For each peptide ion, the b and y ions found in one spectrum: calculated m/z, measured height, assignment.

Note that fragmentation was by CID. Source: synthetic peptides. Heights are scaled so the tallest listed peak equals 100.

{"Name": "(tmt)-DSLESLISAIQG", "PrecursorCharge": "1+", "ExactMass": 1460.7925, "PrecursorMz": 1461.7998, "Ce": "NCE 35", "m_z": [432.229, 545.313, 674.356, 761.388, 874.472, 987.556, 1074.588, 1117.610, 1145.625, 1258.709, 1386.768], "rel_int": [4, 5, 33, 27, 44, 89, 48, 6, 48, 100, 48], "label": ["b2", "b3", "b4", "b5", "b6", "b7", "b8", "y11", "b9", "b10", "b11"]}

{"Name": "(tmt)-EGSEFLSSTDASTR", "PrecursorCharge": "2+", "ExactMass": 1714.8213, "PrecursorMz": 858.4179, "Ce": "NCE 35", "m_z": [276.167, 359.213, 363.199, 416.234, 434.236, 503.266, 549.263, 632.309, 650.310, 737.342, 779.377, 824.374, 892.461, 937.458, 979.493, 1066.525, 1084.527, 1167.573, 1213.570, 1282.600, 1300.602, 1353.637, 1357.623, 1440.669, 1541.717], "rel_int": [1, 16, 3, 13, 99, 10, 6, 40, 8, 10, 43, 26, 36, 17, 19, 8, 32, 5, 7, 100, 7, 9, 26, 5, 5], "label": ["y2", "b1", "y3", "b2", "y4", "b3", "y5", "b4", "y6", "y7", "b5", "y8", "b6", "y9", "b7", "b8", "y10", "b9", "y11", "b10", "y12", "b11", "y13", "b12", "b13"]}

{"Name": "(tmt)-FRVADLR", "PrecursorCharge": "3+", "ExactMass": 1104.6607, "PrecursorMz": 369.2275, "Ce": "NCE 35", "m_z": [175.119, 267.173, 288.203, 352.226, 403.230, 409.740, 466.282, 474.267], "rel_int": [2, 4, 54, 2, 2, 100, 2, 3], "label": ["y1", "b2 2+", "y2", "b4 2+", "y3", "b5 2+", "b6 2+", "y4"]}

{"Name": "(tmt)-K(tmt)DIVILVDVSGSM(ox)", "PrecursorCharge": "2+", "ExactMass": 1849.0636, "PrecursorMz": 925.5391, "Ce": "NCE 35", "m_z": [310.107, 397.139, 496.207, 570.891, 587.428, 611.234, 620.426, 677.939, 702.455, 710.303, 727.473, 770.989, 799.500, 815.539, 823.387, 843.016, 914.608, 936.471, 1027.692, 1140.776, 1239.844, 1354.871, 1453.939, 1540.971, 1597.993], "rel_int": [1, 7, 3, 27, 3, 5, 31, 100, 16, 3, 55, 39, 14, 8, 7, 32, 10, 1, 27, 22, 34, 16, 16, 4, 2], "label": ["y3", "y4", "y5", "b6 2+", "b1", "y6", "b7 2+", "b8 2+", "b2", "y7", "b9 2+", "b10 2+", "b11 2+", "b3", "y8", "b12 2+", "b4", "y9", "b5", "b6", "b7", "b8", "b9", "b10", "b11"]}

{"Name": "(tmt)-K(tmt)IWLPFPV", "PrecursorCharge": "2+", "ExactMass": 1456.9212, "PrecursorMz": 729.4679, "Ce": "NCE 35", "m_z": [215.139, 362.207, 459.260, 500.341, 548.868, 572.344, 587.428, 622.402, 670.928, 700.512, 886.591, 999.676, 1243.797], "rel_int": [7, 1, 7, 28, 12, 3, 3, 100, 4, 5, 6, 42, 14], "label": ["y2", "y3", "y4", "b4 2+", "b5 2+", "y5", "b1", "b6 2+", "b7 2+", "b2", "b3", "b4", "b6"]}

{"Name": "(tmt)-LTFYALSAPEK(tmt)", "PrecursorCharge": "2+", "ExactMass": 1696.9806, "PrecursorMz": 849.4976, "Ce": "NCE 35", "m_z": [343.254, 376.276, 444.302, 505.318, 591.370, 602.371, 673.408, 754.434, 760.440, 825.471, 873.524, 938.555, 944.561, 1025.587, 1096.624, 1107.625, 1254.693, 1322.719, 1355.741], "rel_int": [13, 26, 13, 3, 19, 100, 37, 29, 53, 43, 30, 46, 29, 31, 21, 21, 14, 9, 20], "label": ["b1", "y1", "b2", "y2", "b3", "y3", "y4", "b4", "y5", "b5", "y6", "b6", "y7", "b7", "b8", "y8", "y9", "b10", "y10"]}

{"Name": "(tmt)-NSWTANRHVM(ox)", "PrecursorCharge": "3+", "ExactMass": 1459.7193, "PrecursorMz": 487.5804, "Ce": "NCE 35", "m_z": [166.053, 201.594, 265.122, 336.666, 344.213, 372.185, 402.181, 422.708, 431.245, 530.280, 558.282, 559.264, 598.810, 617.324, 648.344, 672.325, 718.372, 743.362, 789.409, 844.409], "rel_int": [9, 2, 8, 3, 4, 4, 4, 4, 8, 16, 2, 10, 100, 8, 75, 10, 4, 9, 1, 4], "label": ["y1", "y3 2+", "y2", "y5 2+", "b1", "y6 2+", "y3", "y7 2+", "b2", "b7 2+", "y4", "y9 2+", "b8 2+", "b3", "b9 2+", "y5", "b4", "y6", "b5", "y7"]}

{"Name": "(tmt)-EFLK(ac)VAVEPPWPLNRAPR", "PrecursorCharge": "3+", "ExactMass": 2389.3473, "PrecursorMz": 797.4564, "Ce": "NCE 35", "m_z": [343.209, 359.213, 395.239, 444.773, 480.292, 499.310, 505.288, 506.281, 553.815, 594.347, 602.341, 613.353, 619.365, 642.874, 666.862, 691.400, 716.396, 726.437, 751.915, 784.440, 789.471, 823.490, 886.502, 888.539, 889.508, 943.044, 959.576, 1009.569, 1016.578, 1024.580, 1058.645, 1060.099, 1108.625, 1187.687, 1203.675], "rel_int": [2, 2, 3, 2, 1, 2, 3, 3, 4, 17, 100, 1, 4, 1, 2, 1, 1, 2, 1, 1, 7, 3, 4, 9, 6, 3, 8, 2, 7, 3, 6, 5, 3, 23, 4], "label": ["y3", "b1", "b4 2+", "b5 2+", "b6 2+", "y4", "y8 2+", "b2", "y9 2+", "b8 2+", "y10 2+", "y5", "b3", "b9 2+", "y11 2+", "b10 2+", "y12 2+", "y6", "y13 2+", "b11 2+", "b4", "y7", "y15 2+", "b5", "b13 2+", "y16 2+", "b6", "y8", "y17 2+", "b15 2+", "b7", "b16 2+", "b17 2+", "b8", "y10"]}